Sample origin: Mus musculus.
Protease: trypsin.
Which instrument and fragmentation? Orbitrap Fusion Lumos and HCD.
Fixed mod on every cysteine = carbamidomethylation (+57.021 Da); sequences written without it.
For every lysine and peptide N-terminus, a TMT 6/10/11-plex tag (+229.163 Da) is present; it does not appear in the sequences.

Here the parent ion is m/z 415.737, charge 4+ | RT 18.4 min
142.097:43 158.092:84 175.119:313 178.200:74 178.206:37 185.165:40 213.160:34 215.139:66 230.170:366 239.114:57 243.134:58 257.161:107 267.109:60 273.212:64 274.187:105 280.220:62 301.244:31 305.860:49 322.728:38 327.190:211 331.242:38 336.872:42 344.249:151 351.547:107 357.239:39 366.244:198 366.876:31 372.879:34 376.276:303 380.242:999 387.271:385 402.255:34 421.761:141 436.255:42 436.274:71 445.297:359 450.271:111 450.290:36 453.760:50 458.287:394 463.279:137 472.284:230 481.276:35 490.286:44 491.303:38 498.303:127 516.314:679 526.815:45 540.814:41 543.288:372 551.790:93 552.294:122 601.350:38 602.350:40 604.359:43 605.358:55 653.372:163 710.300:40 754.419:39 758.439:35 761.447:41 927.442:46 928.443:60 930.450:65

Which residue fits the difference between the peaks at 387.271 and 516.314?
The gap is 129.043, which matches glutamate (E), residue mass 129.043.

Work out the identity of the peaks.
158.092,y1-NH3
175.119,y1
185.165,internal LV-CO
213.160,internal LV
215.139,internal EL-CO
230.170,tag ion
239.114,internal TH
243.134,internal EL
257.161,y2-NH3
267.109,internal HE
274.187,y2
322.728,b2²⁺
327.190,y5²⁺
380.242,b3²⁺
387.271,y3
453.760,b4²⁺
498.303,y4-H2O
516.314,y4
653.372,y5
754.419,y6

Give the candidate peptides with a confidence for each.
KGDM(ox)THELVR, 99%

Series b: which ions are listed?
b2, b3 and b4.

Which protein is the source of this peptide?
Tensin-1 (Tns1, E9Q0S6), residues 1669 to 1678.

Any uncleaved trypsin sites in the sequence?
n = 1; after K1.

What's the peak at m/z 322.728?
Identity of m/z 322.728: b2²⁺ - the first 2 residues (KG), charge 2+.